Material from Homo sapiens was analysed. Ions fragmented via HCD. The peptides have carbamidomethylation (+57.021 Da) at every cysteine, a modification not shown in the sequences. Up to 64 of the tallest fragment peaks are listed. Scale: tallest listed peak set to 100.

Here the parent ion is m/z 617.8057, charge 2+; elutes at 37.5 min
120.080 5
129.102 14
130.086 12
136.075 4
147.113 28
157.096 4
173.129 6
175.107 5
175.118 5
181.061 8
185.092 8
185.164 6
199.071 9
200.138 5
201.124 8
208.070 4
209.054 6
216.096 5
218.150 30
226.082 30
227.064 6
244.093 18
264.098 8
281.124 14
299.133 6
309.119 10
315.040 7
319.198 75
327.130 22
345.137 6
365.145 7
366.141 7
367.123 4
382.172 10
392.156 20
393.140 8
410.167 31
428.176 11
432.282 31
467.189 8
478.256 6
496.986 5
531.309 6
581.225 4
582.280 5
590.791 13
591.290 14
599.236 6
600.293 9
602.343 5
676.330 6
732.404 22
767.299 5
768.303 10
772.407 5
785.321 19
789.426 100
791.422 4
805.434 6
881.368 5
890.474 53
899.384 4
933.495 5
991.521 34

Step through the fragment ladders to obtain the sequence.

A precursor at m/z 617.8057 with charge 2+ means a neutral mass of 1233.597 Da.

y series, reading in from the C-terminus, initial value water plus a proton (19.018):
y1 147.113: +128.095 = K
y2 218.150: +71.037 = A
y3 319.198: +101.048 = T
y4 432.282: +113.084 = L/I
y6 732.404: +300.122 = tentatively H + Y, or N + W, order unknown
y7 789.426: +57.022 = G
y8 890.474: +101.048 = T
y9 991.521: +101.047 = T
Intact peptide (MH+) less the final y ion: 243.08 = tentatively D + Q, or E + N, or G + W, order unknown

b ions read from the N-terminal end; the starting point is a proton (1.007):
b2 244.093: +243.086 = tentatively D + Q, or E + N, or G + W, order unknown
b3 345.137: +101.044 = T

So far the sequence reads {243.086}TTG{300.122}LTAK, with masses in place of the unread parts. Read L as L or I.

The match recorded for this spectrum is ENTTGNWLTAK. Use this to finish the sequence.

243.086: EN, 243.086 by calculation
300.122: NW, 300.122 by calculation
Total: 1233.599 Da calculated, 1233.597 Da from the precursor.

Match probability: 0.99
Labelled peaks: y1-H2O (129.10), y1-NH3 (130.09), y1 (147.11), y2-H2O (200.14), y2-NH3 (201.12), a2 (216.10), y2 (218.15), b2-H2O (226.08), b2-NH3 (227.06), b2 (244.09), y3 (319.20), b3-H2O (327.13), b3 (345.14), b4-H2O (428.18), y4 (432.28), b6-H2O (599.24), y6 (732.40), y7-NH3 (772.41), b7-H2O (785.32), y7 (789.43), y8 (890.47), b8-NH3 (899.38), y9 (991.52)